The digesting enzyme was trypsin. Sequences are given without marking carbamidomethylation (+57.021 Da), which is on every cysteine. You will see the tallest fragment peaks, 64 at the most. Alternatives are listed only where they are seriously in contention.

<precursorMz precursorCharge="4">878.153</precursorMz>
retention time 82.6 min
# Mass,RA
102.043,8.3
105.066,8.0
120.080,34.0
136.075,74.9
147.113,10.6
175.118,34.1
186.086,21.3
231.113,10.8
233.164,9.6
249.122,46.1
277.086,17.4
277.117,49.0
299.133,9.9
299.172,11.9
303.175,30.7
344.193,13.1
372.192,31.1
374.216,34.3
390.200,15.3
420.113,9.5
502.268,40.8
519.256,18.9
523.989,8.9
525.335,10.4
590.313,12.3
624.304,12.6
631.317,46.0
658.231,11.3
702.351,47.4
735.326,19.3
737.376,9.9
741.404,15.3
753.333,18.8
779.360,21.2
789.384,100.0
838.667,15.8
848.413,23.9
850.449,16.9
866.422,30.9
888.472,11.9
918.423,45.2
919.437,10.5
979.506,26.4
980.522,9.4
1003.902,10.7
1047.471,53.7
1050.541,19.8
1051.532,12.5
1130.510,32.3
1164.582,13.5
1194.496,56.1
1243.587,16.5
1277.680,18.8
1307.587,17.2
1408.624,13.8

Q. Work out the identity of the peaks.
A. y1 175.118; y2 303.175; y3 374.216; y4 502.268; y5 631.317; y6 702.351; y7 789.384; y8 918.423; y9 1047.471; y10 1194.496; y11 1307.587; y12 1408.624; b2 277.117; b3 390.200; b5 624.304; b6 753.333; b7 866.422; b8 979.506; b9 1050.541; b10 1164.582; b11 1277.680; y10-CH4SO 1130.510; y11-CH4SO 1243.587; b3-H2O 372.192; b4-H2O 519.256; b6-H2O 735.326; b7-H2O 848.413; a2 249.122; int(AN) 186.086; int(M(ox)E) 277.086; int(LAN) 299.172; int(SCGD) 420.113; imm(F) 120.080; imm(Y) 136.075; y8 iso1 919.437; b8 iso1 980.522; b9 iso1 1051.532

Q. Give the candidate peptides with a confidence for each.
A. EFIFSELLANLYSCGDQNTLM(ox)EESAEQAQR (99%)